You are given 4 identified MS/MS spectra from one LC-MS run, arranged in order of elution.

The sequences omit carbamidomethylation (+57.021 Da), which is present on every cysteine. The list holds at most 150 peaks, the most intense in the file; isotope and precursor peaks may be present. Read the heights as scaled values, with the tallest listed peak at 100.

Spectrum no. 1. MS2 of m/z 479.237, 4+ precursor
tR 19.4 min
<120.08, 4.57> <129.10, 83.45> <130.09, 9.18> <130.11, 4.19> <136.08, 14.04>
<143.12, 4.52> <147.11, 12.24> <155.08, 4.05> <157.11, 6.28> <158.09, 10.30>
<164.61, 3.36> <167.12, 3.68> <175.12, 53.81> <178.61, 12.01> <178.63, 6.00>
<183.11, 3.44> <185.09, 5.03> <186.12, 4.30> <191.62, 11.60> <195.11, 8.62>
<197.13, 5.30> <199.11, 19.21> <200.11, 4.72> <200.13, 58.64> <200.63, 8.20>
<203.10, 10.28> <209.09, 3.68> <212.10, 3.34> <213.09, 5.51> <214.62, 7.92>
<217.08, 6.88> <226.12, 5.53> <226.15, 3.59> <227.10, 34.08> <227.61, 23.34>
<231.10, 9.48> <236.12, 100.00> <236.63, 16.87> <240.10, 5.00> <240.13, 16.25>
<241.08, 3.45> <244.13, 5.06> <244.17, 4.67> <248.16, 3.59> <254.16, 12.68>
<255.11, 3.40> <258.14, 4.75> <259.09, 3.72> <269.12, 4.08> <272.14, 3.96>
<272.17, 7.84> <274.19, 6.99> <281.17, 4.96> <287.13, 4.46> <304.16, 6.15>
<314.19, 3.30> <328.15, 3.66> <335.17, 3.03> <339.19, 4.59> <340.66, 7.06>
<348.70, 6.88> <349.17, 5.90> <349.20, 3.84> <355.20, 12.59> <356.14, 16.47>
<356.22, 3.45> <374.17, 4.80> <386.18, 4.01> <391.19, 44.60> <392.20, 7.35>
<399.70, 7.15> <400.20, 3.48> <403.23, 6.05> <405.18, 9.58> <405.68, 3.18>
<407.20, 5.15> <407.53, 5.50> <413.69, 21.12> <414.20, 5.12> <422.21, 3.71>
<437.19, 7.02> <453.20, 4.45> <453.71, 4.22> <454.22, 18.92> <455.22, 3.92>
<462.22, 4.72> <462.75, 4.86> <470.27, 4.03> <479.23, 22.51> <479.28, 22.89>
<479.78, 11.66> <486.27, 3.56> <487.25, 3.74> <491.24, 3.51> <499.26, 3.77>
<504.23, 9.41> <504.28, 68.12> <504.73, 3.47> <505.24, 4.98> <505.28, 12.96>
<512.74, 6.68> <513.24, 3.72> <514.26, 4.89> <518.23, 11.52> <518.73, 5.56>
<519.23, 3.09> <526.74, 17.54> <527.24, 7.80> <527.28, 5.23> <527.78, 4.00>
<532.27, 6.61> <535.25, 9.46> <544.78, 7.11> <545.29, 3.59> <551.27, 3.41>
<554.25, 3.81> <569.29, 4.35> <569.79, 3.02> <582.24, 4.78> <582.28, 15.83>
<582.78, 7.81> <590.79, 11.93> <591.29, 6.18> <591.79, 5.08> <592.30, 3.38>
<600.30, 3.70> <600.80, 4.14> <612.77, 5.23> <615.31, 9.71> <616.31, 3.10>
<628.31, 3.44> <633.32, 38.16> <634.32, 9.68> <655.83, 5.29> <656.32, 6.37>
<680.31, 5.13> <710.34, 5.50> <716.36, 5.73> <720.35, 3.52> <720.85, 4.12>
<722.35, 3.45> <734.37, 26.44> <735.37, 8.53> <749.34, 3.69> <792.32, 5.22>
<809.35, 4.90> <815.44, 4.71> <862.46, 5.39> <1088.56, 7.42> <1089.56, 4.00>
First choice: [Carbamyl]-RRDPEEPEKTELSER
Reliability: high
Protein: Peptidylprolyl isomerase domain and WD repeat-containing protein 1 (PPWD1, Q96BP3)
Residues: 16-30
Labelled peaks:
| m/z | ion |
|---|---|
| 157.11 | y1-H2O |
| 158.09 | y1-NH3 |
| 175.12 | y1 |
| 178.61 | b2++ |
| 185.09 | internal DP-CO |
| 199.11 | internal PE-CO |
| 200.11 | b1 |
| 203.10 | internal TE-CO |
| 209.09 | internal PE-H2O |
| 213.09 | internal DP |
| 217.08 | internal SE |
| 227.10 | internal PE |
| 227.61 | b3-NH3++ |
| 231.10 | internal TE |
| 236.12 | b3++ |
| 236.63 | b3++ iso1 |
| 240.13 | internal EK-H2O |
| 241.08 | internal EE-H2O |
| 244.13 | y4-NH3++ |
| 258.14 | internal EK |
| 259.09 | internal EE |
| 272.14 | internal RD |
| 287.13 | y2-NH3 |
| 304.16 | y2 |
| 339.19 | b2-NH3 |
| 340.66 | b5-NH3++ |
| 349.17 | b5++ |
| 355.20 | internal PEK |
| 356.14 | internal PEE |
| 356.22 | b2 |
| 374.17 | y3-NH3 |
| 391.19 | y3 |
| 392.20 | y3 iso1 |
| 405.18 | b6-NH3++ |
| 405.68 | b6-NH3++ iso1 |
| 413.69 | b6++ |
| 414.20 | b6++ iso1 |
| 453.20 | internal PEEP |
| 453.71 | b7-NH3++ |
| 454.22 | b3-NH3 |
| 455.22 | b3-NH3 iso1 |
| 462.22 | b7++ |
| 486.27 | y4-H2O |
| 487.25 | y4-NH3 |
| 504.28 | y4 |
| 505.28 | y4 iso1 |
| 518.23 | b8-NH3++ |
| 518.73 | b8-NH3++ iso1 |
| 519.23 | b8-NH3++ iso2 |
| 526.74 | b8++ |
| 527.24 | b8++ iso1 |
| 544.78 | y9++ |
| 545.29 | y9++ iso1 |
| 551.27 | b4-NH3 |
| 582.24 | internal PEEPE |
| 582.28 | b9-NH3++ |
| 582.78 | b9-NH3++ iso1 |
| 590.79 | b9++ |
| 591.29 | b9++ iso1 |
| 591.79 | b9++ iso2 |
| 592.30 | b9++ iso3 |
| 600.30 | y10-H2O++ |
| 600.80 | y10-NH3++ |
| 615.31 | y5-H2O |
| 616.31 | y5-H2O iso1 |
| 633.32 | y5 |
| 634.32 | y5 iso1 |
| 680.31 | b5-NH3 |
| 710.34 | internal PEEPEK |
| 716.36 | y6-H2O |
| 722.35 | y12++ |
| 734.37 | y6 |
| 735.37 | y6 iso1 |
| 809.35 | b6-NH3 |
| 862.46 | y7 |
| 1088.56 | y9 |
| 1089.56 | y9 iso1 |

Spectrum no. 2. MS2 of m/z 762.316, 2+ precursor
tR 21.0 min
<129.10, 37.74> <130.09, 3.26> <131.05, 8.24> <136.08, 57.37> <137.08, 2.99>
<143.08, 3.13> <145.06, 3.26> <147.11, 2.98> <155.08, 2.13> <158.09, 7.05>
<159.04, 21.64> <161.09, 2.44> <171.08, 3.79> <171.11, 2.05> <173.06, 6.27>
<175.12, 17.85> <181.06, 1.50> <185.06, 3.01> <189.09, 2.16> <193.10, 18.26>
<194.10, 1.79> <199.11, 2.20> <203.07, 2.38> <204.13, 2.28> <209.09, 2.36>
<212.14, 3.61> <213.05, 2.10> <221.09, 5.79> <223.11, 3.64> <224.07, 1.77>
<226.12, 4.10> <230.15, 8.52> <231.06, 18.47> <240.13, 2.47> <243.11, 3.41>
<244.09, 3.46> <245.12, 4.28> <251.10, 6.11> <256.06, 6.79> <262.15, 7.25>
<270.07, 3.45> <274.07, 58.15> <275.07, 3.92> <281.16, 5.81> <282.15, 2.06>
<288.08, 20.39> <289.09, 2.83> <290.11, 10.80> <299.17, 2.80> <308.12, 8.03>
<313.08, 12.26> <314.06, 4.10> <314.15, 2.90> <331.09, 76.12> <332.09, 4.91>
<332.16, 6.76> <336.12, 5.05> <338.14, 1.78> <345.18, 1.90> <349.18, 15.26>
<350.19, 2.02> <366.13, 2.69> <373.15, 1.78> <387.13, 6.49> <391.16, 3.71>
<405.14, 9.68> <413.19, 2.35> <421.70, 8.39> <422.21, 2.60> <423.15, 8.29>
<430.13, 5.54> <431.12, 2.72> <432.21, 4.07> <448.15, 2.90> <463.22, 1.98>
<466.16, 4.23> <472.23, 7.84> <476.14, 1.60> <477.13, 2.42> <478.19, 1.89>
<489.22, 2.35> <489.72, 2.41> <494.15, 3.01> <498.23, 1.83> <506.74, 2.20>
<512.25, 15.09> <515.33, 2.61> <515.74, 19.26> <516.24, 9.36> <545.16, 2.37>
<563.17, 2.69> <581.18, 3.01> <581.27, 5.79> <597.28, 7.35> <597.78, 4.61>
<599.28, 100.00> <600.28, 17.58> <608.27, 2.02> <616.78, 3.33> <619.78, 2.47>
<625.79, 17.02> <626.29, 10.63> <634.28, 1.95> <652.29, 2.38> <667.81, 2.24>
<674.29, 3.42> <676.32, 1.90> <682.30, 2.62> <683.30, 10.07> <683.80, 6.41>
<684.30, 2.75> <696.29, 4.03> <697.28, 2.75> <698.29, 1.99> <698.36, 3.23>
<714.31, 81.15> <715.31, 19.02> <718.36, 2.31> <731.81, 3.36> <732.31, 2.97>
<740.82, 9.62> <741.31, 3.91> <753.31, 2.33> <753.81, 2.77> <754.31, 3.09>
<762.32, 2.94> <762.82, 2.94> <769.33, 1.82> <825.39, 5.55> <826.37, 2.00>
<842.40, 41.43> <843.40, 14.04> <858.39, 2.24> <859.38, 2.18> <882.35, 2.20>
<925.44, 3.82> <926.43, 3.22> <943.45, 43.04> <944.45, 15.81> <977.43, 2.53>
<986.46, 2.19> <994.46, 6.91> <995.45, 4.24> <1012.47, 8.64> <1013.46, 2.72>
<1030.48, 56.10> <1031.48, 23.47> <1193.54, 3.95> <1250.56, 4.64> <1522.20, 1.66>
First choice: [Carbamyl]-DDGYSTKDSYSSR
Reliability: high
Labelled peaks:
| m/z | ion |
|---|---|
| 131.05 | a1 |
| 136.08 | Y immonium |
| 137.08 | Y immonium iso1 |
| 145.06 | internal DG-CO |
| 158.09 | y1-NH3 |
| 159.04 | b1 |
| 161.09 | internal ST-CO |
| 171.08 | internal ST-H2O |
| 173.06 | internal DG |
| 175.12 | y1 |
| 185.06 | internal DS-H2O |
| 189.09 | internal ST |
| 193.10 | internal GY-CO |
| 194.10 | internal GY-CO iso1 |
| 203.07 | internal DS |
| 212.14 | internal TK-H2O |
| 221.09 | internal GY |
| 223.11 | internal YS-CO |
| 230.15 | internal TK |
| 245.12 | y2-NH3 |
| 251.10 | internal YS |
| 256.06 | b2-H2O |
| 262.15 | y2 |
| 274.07 | b2 |
| 275.07 | b2 iso1 |
| 290.11 | internal GYS-H2O |
| 308.12 | internal GYS |
| 313.08 | b3-H2O |
| 331.09 | b3 |
| 332.09 | b3 iso1 |
| 332.16 | y3-NH3 |
| 336.12 | internal DGY |
| 338.14 | internal SYS |
| 345.18 | internal TKD |
| 349.18 | y3 |
| 350.19 | y3 iso1 |
| 366.13 | internal DSY |
| 413.19 | y7-NH3++ |
| 421.70 | y7++ |
| 422.21 | y7++ iso1 |
| 423.15 | internal DGYS |
| 432.21 | internal STKD |
| 463.22 | y8-H2O++ |
| 466.16 | a4 |
| 472.23 | y8++ |
| 476.14 | b4-H2O |
| 494.15 | b4 |
| 506.74 | y9-H2O++ |
| 512.25 | y4 |
| 515.74 | y9++ |
| 516.24 | y9++ iso1 |
| 563.17 | b5-H2O |
| 581.18 | b5 |
| 581.27 | y5-H2O |
| 597.28 | y10++ |
| 597.78 | y10++ iso1 |
| 599.28 | y5 |
| 600.28 | y5 iso1 |
| 616.78 | y11-H2O++ |
| 625.79 | y11++ |
| 626.29 | y11++ iso1 |
| 674.29 | y12-H2O++ |
| 683.30 | y12++ |
| 683.80 | y12++ iso1 |
| 684.30 | y12++ iso2 |
| 696.29 | y6-H2O |
| 697.28 | y6-NH3 |
| 698.29 | y6-NH3 iso1 |
| 714.31 | y6 |
| 715.31 | y6 iso1 |
| 753.31 | parent-H2O++ |
| 753.81 | parent-NH3++ |
| 754.31 | parent-NH3++ iso1 |
| 762.32 | parent++ |
| 762.82 | parent++ iso1 |
| 842.40 | y7 |
| 843.40 | y7 iso1 |
| 925.44 | y8-H2O |
| 926.43 | y8-H2O iso1 |
| 943.45 | y8 |
| 944.45 | y8 iso1 |
| 1012.47 | y9-H2O |
| 1030.48 | y9 |
| 1031.48 | y9 iso1 |
| 1193.54 | y10 |
| 1250.56 | y11 |

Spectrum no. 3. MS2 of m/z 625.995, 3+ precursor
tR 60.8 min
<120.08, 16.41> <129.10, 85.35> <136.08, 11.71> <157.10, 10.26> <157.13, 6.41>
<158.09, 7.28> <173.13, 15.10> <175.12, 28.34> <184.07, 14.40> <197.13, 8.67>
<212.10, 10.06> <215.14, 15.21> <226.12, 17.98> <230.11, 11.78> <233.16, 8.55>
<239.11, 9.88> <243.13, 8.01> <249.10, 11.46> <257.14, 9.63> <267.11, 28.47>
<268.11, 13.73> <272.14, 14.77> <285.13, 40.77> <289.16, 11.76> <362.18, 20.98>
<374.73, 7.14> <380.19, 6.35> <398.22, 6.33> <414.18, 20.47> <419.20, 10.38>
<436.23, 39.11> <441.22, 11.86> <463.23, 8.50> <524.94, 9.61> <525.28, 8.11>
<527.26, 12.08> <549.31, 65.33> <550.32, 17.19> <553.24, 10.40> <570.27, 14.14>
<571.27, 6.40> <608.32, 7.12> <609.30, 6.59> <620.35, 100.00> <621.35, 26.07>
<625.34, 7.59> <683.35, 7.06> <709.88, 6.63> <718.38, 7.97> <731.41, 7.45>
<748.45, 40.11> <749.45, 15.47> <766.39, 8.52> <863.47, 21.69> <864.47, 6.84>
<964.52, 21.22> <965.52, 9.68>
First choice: [Carbamyl]-IFHELTQTDKALFNR
Reliability: high
Protein: C-1-tetrahydrofolate synthase, cytoplasmic (MTHFD1, P11586)
Residues: 464-478
Labelled peaks:
| m/z | ion |
|---|---|
| 120.08 | F immonium |
| 129.10 | a1 |
| 157.10 | b1 |
| 158.09 | y1-NH3 |
| 175.12 | y1 |
| 197.13 | internal LT-H2O |
| 212.10 | internal TQ-H2O |
| 215.14 | internal LT |
| 230.11 | internal TQ |
| 239.11 | internal HE-CO |
| 243.13 | internal EL |
| 249.10 | internal HE-H2O |
| 257.14 | internal FH-CO |
| 267.11 | internal HE |
| 272.14 | y2-NH3 |
| 285.13 | internal FH |
| 289.16 | y2 |
| 362.18 | internal HEL-H2O |
| 374.73 | y6++ |
| 380.19 | internal HEL |
| 414.18 | internal FHE |
| 419.20 | y3-NH3 |
| 436.23 | y3 |
| 441.22 | b3 |
| 524.94 | y13+++ |
| 525.28 | y13+++ iso1 |
| 527.26 | internal FHEL |
| 549.31 | y4 |
| 550.32 | y4 iso1 |
| 570.27 | b4 |
| 571.27 | b4 iso1 |
| 620.35 | y5 |
| 621.35 | y5 iso1 |
| 683.35 | b5 |
| 718.38 | y12++ |
| 748.45 | y6 |
| 749.45 | y6 iso1 |
| 766.39 | b6-H2O |
| 863.47 | y7 |
| 864.47 | y7 iso1 |
| 964.52 | y8 |
| 965.52 | y8 iso1 |

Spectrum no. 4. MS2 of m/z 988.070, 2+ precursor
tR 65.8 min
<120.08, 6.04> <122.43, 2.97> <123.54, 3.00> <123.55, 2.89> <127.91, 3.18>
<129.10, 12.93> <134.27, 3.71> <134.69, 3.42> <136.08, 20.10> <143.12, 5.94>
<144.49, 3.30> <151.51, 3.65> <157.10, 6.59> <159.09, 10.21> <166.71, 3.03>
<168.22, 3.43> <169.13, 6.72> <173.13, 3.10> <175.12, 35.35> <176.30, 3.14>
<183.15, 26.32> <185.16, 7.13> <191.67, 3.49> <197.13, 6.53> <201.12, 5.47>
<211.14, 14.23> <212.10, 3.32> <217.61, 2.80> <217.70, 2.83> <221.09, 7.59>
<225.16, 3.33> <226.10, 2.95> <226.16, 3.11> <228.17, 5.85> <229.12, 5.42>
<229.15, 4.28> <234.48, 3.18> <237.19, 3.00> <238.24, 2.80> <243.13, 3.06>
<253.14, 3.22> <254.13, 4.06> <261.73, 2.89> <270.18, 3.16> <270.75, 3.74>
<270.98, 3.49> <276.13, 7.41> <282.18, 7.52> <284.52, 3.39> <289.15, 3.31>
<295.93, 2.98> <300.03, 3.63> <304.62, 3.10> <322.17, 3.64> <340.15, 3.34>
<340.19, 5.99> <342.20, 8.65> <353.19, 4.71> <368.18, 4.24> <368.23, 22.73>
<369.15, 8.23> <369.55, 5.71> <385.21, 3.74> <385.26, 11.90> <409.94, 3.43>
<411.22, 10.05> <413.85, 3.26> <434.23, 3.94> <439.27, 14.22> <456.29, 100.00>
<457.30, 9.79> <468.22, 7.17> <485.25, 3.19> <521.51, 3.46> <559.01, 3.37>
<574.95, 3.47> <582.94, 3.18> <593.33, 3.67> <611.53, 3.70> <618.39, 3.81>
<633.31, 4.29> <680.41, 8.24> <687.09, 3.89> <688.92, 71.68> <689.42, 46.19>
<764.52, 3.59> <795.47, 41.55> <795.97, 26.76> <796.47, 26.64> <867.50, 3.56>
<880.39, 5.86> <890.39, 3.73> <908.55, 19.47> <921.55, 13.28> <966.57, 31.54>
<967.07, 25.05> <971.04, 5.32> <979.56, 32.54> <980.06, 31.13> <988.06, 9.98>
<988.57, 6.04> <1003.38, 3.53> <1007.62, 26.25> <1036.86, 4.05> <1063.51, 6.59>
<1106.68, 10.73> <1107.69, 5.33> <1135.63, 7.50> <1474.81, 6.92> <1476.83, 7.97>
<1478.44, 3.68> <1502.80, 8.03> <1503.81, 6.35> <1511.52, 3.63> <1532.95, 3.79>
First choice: [Carbamyl]-LLDVDNRVVLPIEAPIR
Reliability: high
Protein: Cytochrome c oxidase subunit 2 (MT-CO2, P00403)
Residues: 135-151
Labelled peaks:
| m/z | ion |
|---|---|
| 129.10 | a1 |
| 157.10 | b1 |
| 175.12 | y1 |
| 183.15 | internal LP-CO |
| 201.12 | internal LD-CO |
| 211.14 | internal LP |
| 229.12 | internal LD |
| 243.13 | internal IE |
| 270.18 | b2 |
| 282.18 | internal API |
| 322.17 | internal PIE-H2O |
| 340.19 | internal PIE |
| 368.23 | y3-NH3 |
| 385.21 | b3 |
| 385.26 | y3 |
| 411.22 | internal PIEA |
| 439.27 | y4-NH3 |
| 456.29 | y4 |
| 457.30 | y4 iso1 |
| 485.25 | internal VDNR |
| 680.41 | y6-H2O |
| 688.92 | y12++ |
| 689.42 | y12++ iso1 |
| 795.47 | y7 |
| 796.47 | y7 iso1 |
| 908.55 | y8 |
| 979.56 | parent-NH3++ |
| 980.06 | parent-NH3++ iso1 |
| 988.06 | parent++ |
| 988.57 | parent++ iso1 |
| 1007.62 | y9 |
| 1106.68 | y10 |
| 1107.69 | y10 iso1 |

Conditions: organism=Homo sapiens. Experimental condition: clinical group: histologically normal; time: fetal; material: testis; extract: basic reversed-phase peptide fractionation; method: basic reversed-phase fractionation, LTQ Orbitrap Elite; fraction: 13. Digestion was done with trypsin. The spectra were recorded with HCD fragmentation.